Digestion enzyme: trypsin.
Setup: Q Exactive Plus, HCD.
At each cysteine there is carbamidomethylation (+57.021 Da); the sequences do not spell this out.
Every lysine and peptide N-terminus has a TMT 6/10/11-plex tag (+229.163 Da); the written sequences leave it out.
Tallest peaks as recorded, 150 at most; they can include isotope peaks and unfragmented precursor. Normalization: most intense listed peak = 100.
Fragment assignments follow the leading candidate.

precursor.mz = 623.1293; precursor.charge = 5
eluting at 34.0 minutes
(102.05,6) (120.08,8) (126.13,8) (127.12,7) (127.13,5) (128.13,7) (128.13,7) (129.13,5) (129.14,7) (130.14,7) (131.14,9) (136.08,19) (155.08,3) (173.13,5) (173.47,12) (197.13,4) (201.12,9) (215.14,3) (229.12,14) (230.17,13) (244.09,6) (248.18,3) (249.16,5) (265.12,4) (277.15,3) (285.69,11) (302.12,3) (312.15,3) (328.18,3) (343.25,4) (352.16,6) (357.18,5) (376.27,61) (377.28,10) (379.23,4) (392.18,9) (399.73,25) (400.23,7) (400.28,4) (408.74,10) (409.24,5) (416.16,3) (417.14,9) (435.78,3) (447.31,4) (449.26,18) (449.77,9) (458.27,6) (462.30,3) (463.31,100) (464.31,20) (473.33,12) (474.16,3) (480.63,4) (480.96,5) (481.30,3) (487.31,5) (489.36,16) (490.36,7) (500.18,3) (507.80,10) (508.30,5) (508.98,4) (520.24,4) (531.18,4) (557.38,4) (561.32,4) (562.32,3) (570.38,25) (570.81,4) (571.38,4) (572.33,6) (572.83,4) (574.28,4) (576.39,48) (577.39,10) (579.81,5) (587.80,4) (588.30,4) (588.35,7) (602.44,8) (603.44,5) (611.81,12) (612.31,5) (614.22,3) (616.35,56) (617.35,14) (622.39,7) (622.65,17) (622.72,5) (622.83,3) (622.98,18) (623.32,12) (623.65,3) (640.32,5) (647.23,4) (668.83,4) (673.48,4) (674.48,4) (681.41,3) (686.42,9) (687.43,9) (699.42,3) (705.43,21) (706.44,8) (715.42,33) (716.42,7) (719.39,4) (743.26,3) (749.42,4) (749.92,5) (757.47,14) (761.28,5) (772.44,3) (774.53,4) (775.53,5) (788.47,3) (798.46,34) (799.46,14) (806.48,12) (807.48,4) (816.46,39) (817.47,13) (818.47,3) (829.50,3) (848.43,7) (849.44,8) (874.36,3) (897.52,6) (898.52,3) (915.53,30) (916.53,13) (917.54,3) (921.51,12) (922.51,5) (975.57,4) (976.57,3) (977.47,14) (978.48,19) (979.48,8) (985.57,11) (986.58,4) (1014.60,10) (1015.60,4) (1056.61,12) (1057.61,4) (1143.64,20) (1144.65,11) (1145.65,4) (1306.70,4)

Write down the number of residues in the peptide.
Residue count: 25.

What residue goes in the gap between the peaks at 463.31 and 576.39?
It works out to 113.08, which fits leucine or isoleucine (L/I) (residue mass 113.08).

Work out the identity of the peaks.
376.27 -> y1 +K; 463.31 -> y2 +S; 576.39 -> y3 +I; 705.43 -> y4 +E; 806.48 -> y5 +T; 921.51 -> y6 +D; 611.81 -> y9^2+ +PGM[+15.9949]; 640.32 -> y10^2+ +G; 668.83 -> y11^2+ +G; 343.25 -> b1 +L; 400.28 -> b2 +G; 487.31 -> b3 +S; 616.35 -> b4 +E; 715.42 -> b5 +V; 816.46 -> b6 +T; 915.53 -> b7 +V; 1014.60 -> b8 +V; 1143.64 -> b9 +E; 1306.70 -> b10 +Y; 687.43 -> y4-H2O; 788.47 -> y5-H2O; 579.81 -> y9-CH4SO^2+; 798.46 -> b6-H2O; 897.52 -> b7-H2O; 588.35 -> a4; 155.08 -> int GP; 173.13 -> int VT-CO; 201.12 -> int VT; 229.12 -> int EV; 244.09 -> int DQ; 249.16 -> int YL-CO; 277.15 -> int YL; 302.12 -> int PGM[+15.9949]; 328.18 -> int VVE; 357.18 -> int LDQ; 392.18 -> int VEY; 417.14 -> int PGM[+15.9949]D; 520.24 -> int YLDQ; 647.23 -> int PGM[+15.9949]DTE; 102.05 -> Imm-E; 136.08 -> Imm-Y; 230.17 -> whole tag; 126.13 -> reporter; 127.12 -> reporter; 127.13 -> reporter; 128.13 -> reporter; 128.13 -> reporter; 129.13 -> reporter; 129.14 -> reporter; 130.14 -> reporter; 131.14 -> reporter; 377.28 -> y1 isotope; 464.31 -> y2 isotope; 577.39 -> y3 isotope; 612.31 -> y9^2+ isotope; 617.35 -> b4 isotope; 706.44 -> y4 isotope; 716.42 -> b5 isotope; 799.46 -> b6-H2O isotope; 807.48 -> y5 isotope; 817.47 -> b6 isotope; 818.47 -> b6 2nd isotope; 898.52 -> b7-H2O isotope; 916.53 -> b7 isotope; 917.54 -> b7 2nd isotope; 922.51 -> y6 isotope; 1015.60 -> b8 isotope; 1144.65 -> b9 isotope; 1145.65 -> b9 2nd isotope

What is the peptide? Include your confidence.
- LGSEVTVVEYLDQIGGPGM[+15.9949]DTEISK	98%

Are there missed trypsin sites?
No site was missed.